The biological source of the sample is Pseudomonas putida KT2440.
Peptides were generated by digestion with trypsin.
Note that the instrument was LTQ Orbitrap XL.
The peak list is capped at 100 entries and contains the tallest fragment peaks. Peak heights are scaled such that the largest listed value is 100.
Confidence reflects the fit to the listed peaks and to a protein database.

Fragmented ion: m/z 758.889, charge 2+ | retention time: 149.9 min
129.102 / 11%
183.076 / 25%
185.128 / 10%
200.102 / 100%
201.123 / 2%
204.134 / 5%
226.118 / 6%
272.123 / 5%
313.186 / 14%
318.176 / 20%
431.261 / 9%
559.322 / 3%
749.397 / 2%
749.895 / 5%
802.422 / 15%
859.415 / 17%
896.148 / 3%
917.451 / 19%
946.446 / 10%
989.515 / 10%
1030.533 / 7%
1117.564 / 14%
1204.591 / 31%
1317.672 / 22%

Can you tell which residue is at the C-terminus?
Lysine, i.e. K.

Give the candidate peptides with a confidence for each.
AQLSSLDGWQINGK
Probability correct: 99%

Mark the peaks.
m/z 129.10: y1-H2O
m/z 183.08: b2-NH3
m/z 200.10: b2
m/z 201.12: int(LS)
m/z 204.13: y2
m/z 313.19: b3
m/z 318.18: y3
m/z 431.26: y4
m/z 559.32: y5
m/z 749.90: precursor-H2O^2+
m/z 802.42: y7
m/z 917.45: y8
m/z 1030.53: y9
m/z 1117.56: y10
m/z 1204.59: y11
m/z 1317.67: y12